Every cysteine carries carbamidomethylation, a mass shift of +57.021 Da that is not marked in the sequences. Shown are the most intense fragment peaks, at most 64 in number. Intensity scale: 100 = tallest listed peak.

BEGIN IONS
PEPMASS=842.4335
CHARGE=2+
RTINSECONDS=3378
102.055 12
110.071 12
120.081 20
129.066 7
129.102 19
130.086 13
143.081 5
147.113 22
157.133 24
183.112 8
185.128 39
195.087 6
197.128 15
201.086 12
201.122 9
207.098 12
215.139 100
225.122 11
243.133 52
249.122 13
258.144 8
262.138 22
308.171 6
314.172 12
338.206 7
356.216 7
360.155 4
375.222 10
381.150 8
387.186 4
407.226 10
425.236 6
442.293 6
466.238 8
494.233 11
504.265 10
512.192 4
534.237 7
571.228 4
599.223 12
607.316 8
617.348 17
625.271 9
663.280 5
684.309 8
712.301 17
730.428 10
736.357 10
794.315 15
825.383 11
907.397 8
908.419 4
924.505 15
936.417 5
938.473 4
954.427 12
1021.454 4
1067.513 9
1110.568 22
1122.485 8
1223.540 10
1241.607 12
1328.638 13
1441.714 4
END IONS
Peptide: EILSMGEGHIIELDK
Estimated confidence: very high
Lower-ranked matches: n/a
Mods: none; Elemental formula: C73H122N18O25S; Matched intensity: 56%; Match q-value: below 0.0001; Protein: Flagellar motor switch protein FliN (HMPREF9195_01569, A0AA87NQ02); Residues: 323-337; Order not shown by the fragments: E1-I2, G6-E7, G8-H9
Labelled peaks:
147.113 y1
262.138 y2
375.222 y3
504.265 y4
617.348 y5
730.428 y6
924.505 y8
1110.568 y10
1241.607 y11
1328.638 y12
1441.714 y13
243.133 b2
356.216 b3
954.427 b9
1067.513 b10
129.102 y1-H2O
130.086 y1-NH3
225.122 b2-H2O
338.206 b3-H2O
425.236 b4-H2O
936.417 b9-H2O
102.055 a1
215.139 a2
183.112 int. LS-H2O
195.087 int. GH
201.122 int. LS
308.171 int. GHI
381.150 int. GEGH
110.071 immonium H

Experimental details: Conditions of this sample: material: cell pellet. The peptides come from proteins digested with trypsin. Instrument = Q Exactive.